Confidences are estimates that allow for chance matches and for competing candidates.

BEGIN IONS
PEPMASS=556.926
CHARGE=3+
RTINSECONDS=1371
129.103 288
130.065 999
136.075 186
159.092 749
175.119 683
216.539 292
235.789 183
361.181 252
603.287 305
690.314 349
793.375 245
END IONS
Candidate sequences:
1) KVYEGTDWSNQADR 0.90
Modified residues: none; Formula: C71H105N21O26; Calculated mass: 1667.7540 Da; Explained intensity: 61%; Order not fixed by the main ion series: K1-D7, N10-Q11, A12-D13
Fragment annotation: {"159.092": "imm(W)", "175.119": "y1", "690.314": "y6", "603.287": "y5", "361.181": "y3", "793.375": "b7", "136.075": "imm(Y)"}

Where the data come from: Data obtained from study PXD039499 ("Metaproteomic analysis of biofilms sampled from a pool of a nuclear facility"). Bead-beating extraction, short SDS-PAGE band, reduction and alkylation, trypsin digestion; nanoLC on C18, 60 min gradient, Q Exactive HF data-dependent top20. The protein sample was treated with trypsin for digestion. Acquired on Q Exactive HF.